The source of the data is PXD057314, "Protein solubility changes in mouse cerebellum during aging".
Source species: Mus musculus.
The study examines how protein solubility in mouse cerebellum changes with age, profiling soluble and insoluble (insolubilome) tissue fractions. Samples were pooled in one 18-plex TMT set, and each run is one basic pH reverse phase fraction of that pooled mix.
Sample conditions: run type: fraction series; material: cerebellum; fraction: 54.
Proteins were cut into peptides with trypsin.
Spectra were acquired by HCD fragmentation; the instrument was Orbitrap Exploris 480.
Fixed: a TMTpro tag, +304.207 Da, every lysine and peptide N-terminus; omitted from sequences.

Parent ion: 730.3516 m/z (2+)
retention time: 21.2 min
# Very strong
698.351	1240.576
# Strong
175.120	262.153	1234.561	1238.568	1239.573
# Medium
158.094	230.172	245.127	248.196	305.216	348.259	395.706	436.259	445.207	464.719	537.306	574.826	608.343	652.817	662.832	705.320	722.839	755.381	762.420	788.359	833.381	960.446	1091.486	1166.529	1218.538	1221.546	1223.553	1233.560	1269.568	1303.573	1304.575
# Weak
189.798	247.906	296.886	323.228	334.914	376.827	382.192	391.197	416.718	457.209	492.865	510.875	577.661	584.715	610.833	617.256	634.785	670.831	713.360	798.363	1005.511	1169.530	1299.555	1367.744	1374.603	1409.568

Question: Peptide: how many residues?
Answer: It has 10 residues.

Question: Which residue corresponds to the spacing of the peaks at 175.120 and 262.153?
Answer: gap=87.033; residue=serine (S); residue mass=87.032

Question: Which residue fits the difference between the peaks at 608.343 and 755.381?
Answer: With a residue mass of 147.035, methionine (M) with oxidation matches the gap of 147.038.

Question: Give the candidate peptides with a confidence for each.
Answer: MTAM(ox)ANEESR
Assignment confidence: 0.99

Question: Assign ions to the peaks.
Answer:
158.09	y1-17
175.12	y1
245.13	y2-17
262.15	y2
305.22	tag ion
391.20	y3
436.26	b1
537.31	b2
608.34	b3
617.26	y5-17
698.35	parent-64^2+
705.32	y6
755.38	b4
762.42	b5-64
788.36	y7-64
960.45	y9-64
1005.51	b7-64

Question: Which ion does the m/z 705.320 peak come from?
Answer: m/z 705.320 is y6: the last 6 residues (ANEESR), charge 1+.